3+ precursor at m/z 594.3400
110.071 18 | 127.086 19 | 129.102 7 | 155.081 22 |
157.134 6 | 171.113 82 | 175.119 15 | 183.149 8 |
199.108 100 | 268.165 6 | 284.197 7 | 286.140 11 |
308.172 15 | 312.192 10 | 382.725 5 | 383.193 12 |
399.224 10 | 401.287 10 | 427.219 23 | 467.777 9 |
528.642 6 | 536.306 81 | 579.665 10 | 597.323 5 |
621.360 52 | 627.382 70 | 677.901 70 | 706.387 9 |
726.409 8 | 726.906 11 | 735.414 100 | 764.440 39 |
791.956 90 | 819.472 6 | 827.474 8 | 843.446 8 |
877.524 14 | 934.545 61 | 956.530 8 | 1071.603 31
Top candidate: [+26.0157]-TAIDLGIHGLHPELIR, probability 80%
Observed mass: 1779.998 Da
Fragment assignments:
| m/z | ion |
|---|---|
| 110.071 | Imm-H |
| 171.113 | a2 |
| 175.119 | y1 |
| 199.108 | b2 |
| 284.197 | a3 |
| 286.140 | int. DLG |
| 308.172 | int. GIH |
| 312.192 | b3 |
| 382.725 | y6^2 |
| 399.224 | a4 |
| 401.287 | y3 |
| 427.219 | b4 |
| 467.777 | y8^2 |
| 536.306 | y9^2 |
| 597.323 | b6 |
| 621.360 | y11^2 |
| 627.382 | y5 |
| 677.901 | y12^2 |
| 726.409 | y13-H2O^2 |
| 726.906 | y13-NH3^2 |
| 735.414 | y13^2 |
| 764.440 | y6 |
| 791.956 | y14^2 |
| 827.474 | y15^2 |
| 877.524 | y7 |
| 934.545 | y8 |
| 1071.603 | y9 |

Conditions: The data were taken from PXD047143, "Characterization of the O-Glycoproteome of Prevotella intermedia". The sample was sourced from Prevotella intermedia ATCC 25611 = DSM 20706. The digest was prepared with trypsin. The mass spectrometer used for acquisition was Orbitrap Fusion Lumos.